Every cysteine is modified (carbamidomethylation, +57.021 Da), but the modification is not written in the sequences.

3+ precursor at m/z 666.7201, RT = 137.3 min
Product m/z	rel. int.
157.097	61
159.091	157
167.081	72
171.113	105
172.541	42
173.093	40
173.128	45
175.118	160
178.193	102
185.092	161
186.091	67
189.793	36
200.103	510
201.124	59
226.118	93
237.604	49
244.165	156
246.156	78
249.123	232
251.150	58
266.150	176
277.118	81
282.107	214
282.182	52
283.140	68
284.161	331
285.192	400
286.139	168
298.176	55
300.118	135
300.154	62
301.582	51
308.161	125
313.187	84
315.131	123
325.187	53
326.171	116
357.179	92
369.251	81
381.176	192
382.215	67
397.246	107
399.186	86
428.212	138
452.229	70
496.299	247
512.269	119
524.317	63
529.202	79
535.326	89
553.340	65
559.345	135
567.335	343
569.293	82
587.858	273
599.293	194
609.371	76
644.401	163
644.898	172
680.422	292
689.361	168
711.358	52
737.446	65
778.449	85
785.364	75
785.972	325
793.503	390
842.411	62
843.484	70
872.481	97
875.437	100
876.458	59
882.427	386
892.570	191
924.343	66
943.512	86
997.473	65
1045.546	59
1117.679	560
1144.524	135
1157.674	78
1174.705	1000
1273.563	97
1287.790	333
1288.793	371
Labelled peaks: y1 +R at 175.118 | y2 +A at 246.156 | y4 +HL at 496.299 | y5 +A at 567.335 | y6 +L at 680.422 | y7 +L at 793.503 | y8 +V at 892.570 | y10 +PQ at 1117.679 | y10^2 at 559.345 | y11 +G at 1174.705 | y11^2 at 587.858 | y12 +I at 1287.790 | y12^2 at 644.401 | y14^2 +SV at 737.446 | y15^2 +P at 785.972 | y16^2 +D at 843.484 | b3 +AAG at 200.103 | b4 +I at 313.187 | b5 +D at 428.212 | b8 +PSV at 711.358 | y11-NH3 at 1157.674 | a4 at 285.192 | int. PS-CO at 157.097 | int. PS-H2O at 167.081 | int. GI at 171.113 | int. PS at 185.092 | int. PQ at 226.118 | int. HL at 251.150 | int. PSV-H2O at 266.150 | int. DPS-H2O at 282.107 | int. GPQ at 283.140 | int. PSV at 284.161 | int. GID at 286.139 | int. DPS at 300.118 | int. PQV at 325.187 | int. IDP at 326.171 | int. AGID at 357.179 | int. PSVI at 397.246 | int. DPSV at 399.186 | y12^2 M+1 at 644.898 | y12 M+1 at 1288.793
Putative peptide: AAGIDPSVIGPQVLLAHLAR
Estimated confidence: 99%
Modified residues: none | Molecular formula: C90H152N26O25 | Mass error: -1.9 ppm | Intensity explained: 67% | Backbone bonds with an ion: 14 of 19 | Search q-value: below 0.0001

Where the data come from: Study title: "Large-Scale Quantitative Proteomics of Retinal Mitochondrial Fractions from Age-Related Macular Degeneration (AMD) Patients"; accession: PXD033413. The sample material stems from Homo sapiens. Recorded for this sample: material: retinal pigment epithelium, organelle-enriched fraction; clinical group: early AMD (Minnesota Grading System stage 2). The protease used was trypsin. Note that the instrument was Orbitrap Fusion Lumos.